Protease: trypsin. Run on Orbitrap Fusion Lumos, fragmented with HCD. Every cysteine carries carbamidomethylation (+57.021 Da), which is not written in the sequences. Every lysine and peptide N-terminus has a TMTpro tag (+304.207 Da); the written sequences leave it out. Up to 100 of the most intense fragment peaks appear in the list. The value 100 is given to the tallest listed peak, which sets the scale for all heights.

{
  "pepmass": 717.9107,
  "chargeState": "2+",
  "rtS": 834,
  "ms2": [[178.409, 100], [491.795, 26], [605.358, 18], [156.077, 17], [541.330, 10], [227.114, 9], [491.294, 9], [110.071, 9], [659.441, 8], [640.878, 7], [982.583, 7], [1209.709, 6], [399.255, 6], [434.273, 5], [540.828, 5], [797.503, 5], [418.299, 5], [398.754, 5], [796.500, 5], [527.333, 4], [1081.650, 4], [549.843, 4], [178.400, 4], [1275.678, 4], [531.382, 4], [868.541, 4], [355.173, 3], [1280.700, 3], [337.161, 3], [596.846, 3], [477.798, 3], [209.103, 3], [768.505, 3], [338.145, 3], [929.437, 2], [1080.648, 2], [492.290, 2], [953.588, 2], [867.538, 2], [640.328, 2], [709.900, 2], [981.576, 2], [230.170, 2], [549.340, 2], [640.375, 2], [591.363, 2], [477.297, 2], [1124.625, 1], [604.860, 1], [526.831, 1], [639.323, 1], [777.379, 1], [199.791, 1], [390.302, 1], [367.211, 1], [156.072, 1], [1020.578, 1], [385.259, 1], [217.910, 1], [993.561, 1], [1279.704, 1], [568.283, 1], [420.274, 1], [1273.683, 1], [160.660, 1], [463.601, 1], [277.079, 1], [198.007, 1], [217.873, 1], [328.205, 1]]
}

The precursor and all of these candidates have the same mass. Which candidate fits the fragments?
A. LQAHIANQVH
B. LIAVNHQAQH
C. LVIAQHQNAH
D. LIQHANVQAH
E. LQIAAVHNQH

Answer: D
How many b and y ions does each candidate match? 6 for A, 7 for B, 5 for C, 17 for D and 4 for E.

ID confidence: confident, 99%
Fragment annotation: {"Imm-H": 110.071, "y1": 156.077, "y2-H2O": 209.103, "y2": 227.114, "y3-H2O": 337.161, "y3-NH3": 338.145, "y3": 355.173, "a1": 390.302, "b1": 418.299, "b5²⁺": 434.273, "b6²⁺": 491.294, "b2": 531.382, "b7²⁺": 540.828, "y5": 568.283, "b8²⁺": 604.860, "y6": 639.323, "b9²⁺": 640.375, "b3": 659.441, "a4": 768.505, "b4": 796.500, "b5": 867.538, "a6": 953.588, "b6": 981.576, "b7": 1080.648}